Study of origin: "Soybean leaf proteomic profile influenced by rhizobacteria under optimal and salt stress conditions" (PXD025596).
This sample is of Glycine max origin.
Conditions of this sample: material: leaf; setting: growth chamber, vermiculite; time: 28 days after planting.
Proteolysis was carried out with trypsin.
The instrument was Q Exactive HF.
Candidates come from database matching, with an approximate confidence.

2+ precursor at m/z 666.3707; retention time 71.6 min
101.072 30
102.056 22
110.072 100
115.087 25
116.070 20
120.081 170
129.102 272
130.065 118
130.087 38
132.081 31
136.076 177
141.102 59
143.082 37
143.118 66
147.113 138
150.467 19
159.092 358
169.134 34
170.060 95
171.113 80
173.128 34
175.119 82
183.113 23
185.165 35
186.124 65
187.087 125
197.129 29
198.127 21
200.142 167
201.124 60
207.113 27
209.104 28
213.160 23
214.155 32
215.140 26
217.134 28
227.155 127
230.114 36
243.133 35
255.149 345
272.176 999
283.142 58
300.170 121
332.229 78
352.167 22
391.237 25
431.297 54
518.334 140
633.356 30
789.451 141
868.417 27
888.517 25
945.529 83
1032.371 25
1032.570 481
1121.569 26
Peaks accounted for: 147.113 [y1 +K] | 332.229 [y3 +GK] | 431.297 [y4 +V] | 518.334 [y5 +S] | 633.356 [y6 +D] | 789.451 [y8 +GV] | 888.517 [y9 +V] | 945.529 [y10 +G] | 1032.570 [y11 +S] | 300.170 [b2 +WI] | 129.102 [y1-H2O] | 130.087 [y1-NH3] | 272.176 [a2] | 173.128 [IS-CO internal] | 183.113 [IS-H2O internal] | 186.124 [GK internal] | 201.124 [IS internal] | 159.092 [imm. W]
Possible peptides:
1. WISGVGVDSVGKK | 99%
Modifications: none | Chemical formula: C60H98N16O18 | Precursor error: +1.8 ppm | Explained intensity: 56% | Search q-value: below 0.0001 | From protein: Ribulose bisphosphate carboxylase/oxygenase activase, chloroplastic (RCAbeta, C6T859) | Species: Glycine max